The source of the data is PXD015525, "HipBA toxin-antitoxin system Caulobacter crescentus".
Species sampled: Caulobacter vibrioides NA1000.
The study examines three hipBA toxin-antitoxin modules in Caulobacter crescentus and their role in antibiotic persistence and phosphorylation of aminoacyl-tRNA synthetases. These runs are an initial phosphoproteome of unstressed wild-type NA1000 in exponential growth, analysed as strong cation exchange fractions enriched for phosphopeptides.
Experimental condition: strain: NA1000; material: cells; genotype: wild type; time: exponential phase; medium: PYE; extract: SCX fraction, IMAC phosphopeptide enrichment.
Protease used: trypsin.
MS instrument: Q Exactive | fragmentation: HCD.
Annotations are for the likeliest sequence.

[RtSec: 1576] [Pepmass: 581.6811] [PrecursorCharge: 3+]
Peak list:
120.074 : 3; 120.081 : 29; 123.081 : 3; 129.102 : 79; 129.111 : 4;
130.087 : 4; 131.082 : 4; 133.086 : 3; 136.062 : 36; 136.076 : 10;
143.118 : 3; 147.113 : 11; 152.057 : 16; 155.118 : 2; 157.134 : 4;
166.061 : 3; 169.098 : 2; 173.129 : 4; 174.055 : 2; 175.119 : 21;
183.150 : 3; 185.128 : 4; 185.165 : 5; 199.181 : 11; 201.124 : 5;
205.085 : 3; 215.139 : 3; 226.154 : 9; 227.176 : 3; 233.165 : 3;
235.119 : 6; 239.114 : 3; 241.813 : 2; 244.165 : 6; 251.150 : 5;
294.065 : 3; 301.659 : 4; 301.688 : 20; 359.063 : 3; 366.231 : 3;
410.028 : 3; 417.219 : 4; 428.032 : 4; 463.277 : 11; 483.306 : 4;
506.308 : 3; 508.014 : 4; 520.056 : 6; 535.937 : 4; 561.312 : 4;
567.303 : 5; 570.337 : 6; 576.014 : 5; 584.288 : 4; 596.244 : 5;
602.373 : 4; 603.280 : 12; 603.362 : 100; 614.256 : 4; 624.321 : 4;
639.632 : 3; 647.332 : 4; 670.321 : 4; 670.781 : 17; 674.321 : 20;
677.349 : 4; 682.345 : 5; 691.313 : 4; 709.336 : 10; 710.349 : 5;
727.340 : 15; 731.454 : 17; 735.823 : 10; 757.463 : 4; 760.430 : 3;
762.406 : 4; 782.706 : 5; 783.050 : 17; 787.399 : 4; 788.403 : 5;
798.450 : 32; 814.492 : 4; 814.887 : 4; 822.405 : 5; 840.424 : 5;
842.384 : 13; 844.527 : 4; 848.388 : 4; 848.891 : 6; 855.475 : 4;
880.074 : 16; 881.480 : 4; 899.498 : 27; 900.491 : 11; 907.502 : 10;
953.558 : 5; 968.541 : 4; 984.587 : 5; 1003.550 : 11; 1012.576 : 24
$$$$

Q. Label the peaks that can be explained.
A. 175.119 [y1 +R], 506.308 [y4 +ALF], 603.362 [y5 +P], 731.454 [y6 +K], 366.231 [y6++], 483.306 [b4], 570.337 [b5 +S], 798.450 [b7 +LD], 899.498 [b8 +T], 1012.576 [b9 +L], 881.480 [b8-H2O], 129.111 [a1], 984.587 [a9], 120.081 [Imm-F]

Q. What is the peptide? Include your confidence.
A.
  RINVSLDTLKPALFR | 99%

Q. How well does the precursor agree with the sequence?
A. The computed m/z is 581.6807; the error is therefore +0.7 ppm.